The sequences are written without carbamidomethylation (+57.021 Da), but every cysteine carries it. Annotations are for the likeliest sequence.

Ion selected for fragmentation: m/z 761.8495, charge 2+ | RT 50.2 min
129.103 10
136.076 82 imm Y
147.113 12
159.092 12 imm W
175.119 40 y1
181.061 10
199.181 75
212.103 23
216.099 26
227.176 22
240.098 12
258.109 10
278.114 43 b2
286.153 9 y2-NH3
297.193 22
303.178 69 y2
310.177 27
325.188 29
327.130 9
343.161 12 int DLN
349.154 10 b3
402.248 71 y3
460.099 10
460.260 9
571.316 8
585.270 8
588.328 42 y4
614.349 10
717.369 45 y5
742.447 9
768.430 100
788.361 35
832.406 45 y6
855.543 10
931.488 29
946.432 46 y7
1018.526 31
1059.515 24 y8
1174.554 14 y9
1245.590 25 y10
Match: YNADLNDEWVQR
How sure: confident, 99%
Mods: none; Chemical formula: C66H95N19O23; Theoretical neutral mass: 1521.6848 Da; Error: -0.2 ppm; Explained intensity: 52%; Source protein: Cystatin-SN (CST1, P01037); Location: 35-46; Organism: Homo sapiens; Stretches of unproven order: Y1-N2

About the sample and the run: Taxonomy: Homo sapiens. The fragmentation method was HCD.